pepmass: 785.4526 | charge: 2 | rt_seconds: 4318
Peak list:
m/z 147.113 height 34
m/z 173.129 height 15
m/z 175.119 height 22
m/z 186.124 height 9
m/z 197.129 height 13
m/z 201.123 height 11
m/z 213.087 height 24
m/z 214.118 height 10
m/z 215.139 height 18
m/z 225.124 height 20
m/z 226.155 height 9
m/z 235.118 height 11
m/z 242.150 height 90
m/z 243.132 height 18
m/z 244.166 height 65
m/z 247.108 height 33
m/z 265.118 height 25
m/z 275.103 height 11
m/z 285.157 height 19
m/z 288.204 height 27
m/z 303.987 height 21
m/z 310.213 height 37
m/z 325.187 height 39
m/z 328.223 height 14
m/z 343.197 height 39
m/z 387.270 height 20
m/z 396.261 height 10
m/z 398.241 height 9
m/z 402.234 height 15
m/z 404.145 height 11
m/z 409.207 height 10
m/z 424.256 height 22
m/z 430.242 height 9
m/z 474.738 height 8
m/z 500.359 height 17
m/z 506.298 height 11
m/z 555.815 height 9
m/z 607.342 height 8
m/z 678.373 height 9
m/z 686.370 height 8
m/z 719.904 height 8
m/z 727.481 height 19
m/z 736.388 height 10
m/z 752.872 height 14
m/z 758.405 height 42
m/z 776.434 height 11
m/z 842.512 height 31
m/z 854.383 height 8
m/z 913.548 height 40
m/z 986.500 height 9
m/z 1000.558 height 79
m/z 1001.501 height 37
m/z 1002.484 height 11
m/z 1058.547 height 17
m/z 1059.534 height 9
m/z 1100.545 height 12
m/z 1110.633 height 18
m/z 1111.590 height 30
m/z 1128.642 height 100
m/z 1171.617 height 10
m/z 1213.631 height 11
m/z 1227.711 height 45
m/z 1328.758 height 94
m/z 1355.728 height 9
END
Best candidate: LQTVQSADQVLVLR, probability 99%
Modified residues: none; Formula: C68H120N20O22; Precursor mass error: +1.3 ppm; Share of listed intensity explained: 46%; Backbone bonds with an ion: 10 of 13; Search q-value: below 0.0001; Neutral mass: 1568.891 Da; Residues whose order the peaks leave open: L1-Q2, Q5-S6, Q9-V10
Peak annotations: 175.119 is y1, 288.204 is y2, 387.270 is y3, 500.359 is y4, 727.481 is y6, 842.512 is y7, 913.548 is y8, 1128.642 is y10, 1227.711 is y11, 1328.758 is y12, 242.150 is b2, 343.197 is b3, 1110.633 is y10-18, 555.815 is y10-18^2+, 719.904 is y13-18^2+, 225.124 is b2-17, 325.187 is b3-18, 424.256 is b4-18, 173.129 is int. TV-28, 201.123 is int. TV

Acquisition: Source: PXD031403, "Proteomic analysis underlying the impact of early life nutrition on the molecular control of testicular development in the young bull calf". Organism(s): Bos taurus. Conditions of this sample: material: testes parenchyma. Proteolysis: trypsin. Instrument: Q Exactive (fragmentation by HCD).